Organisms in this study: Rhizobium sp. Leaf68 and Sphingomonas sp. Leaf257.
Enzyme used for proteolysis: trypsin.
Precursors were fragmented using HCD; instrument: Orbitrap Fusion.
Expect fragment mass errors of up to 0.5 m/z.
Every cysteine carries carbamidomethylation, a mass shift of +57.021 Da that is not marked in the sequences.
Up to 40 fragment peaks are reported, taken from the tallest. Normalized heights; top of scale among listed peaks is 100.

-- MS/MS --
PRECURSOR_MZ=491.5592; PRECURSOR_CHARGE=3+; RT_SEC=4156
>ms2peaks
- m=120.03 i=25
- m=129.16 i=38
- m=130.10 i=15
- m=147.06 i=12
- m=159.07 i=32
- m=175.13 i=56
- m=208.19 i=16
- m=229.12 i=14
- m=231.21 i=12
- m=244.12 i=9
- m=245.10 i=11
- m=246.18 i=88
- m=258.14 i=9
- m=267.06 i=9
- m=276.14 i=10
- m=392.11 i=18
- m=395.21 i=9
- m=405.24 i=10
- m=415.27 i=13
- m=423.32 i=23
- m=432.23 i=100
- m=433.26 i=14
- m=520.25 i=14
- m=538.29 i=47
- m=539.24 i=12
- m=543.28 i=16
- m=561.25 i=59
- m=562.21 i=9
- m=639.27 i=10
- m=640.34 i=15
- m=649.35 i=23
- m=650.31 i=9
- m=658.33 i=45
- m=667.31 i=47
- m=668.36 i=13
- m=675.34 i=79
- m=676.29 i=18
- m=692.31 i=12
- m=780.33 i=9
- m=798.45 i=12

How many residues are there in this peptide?
11 residues in total.

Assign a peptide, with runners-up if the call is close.
KFFDEMNEWAR (99%)

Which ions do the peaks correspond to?
y1+ +R 175.13, y2+ +A 246.18, y3+ +W 432.23, y4+ +E 561.25, y5+ +N 675.34, b2+ +KF 276.14, b3+ +F 423.32, b4+ +D 538.29, b5+ +E 667.31, b6+ +M 798.45, y2-NH3+ 229.12, y3-NH3+ 415.27, y4-H2O+ 543.28, b2-H2O+ 258.14, b3-H2O+ 405.24, b4-H2O+ 520.25, b5-H2O+ 649.35, b6-H2O+ 780.33, imm F 120.03, imm W 159.07, y3+ iso1 433.26, b4+ iso1 539.24, y4+ iso1 562.21, b5-H2O+ iso1 650.31, b5+ iso1 668.36, y5+ iso1 676.29

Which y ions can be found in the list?
y1, y2, y3, y4 and y5.

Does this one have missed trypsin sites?
1 skipped, after K1.

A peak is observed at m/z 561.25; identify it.
m/z 561.25 is y4+: the last 4 residues (EWAR), charge 1+.

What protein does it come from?
Aspartate--tRNA(Asp/Asn) ligase (aspS, A0ABU5LL13, Sphingomonas sanguinis), residues 340 to 350.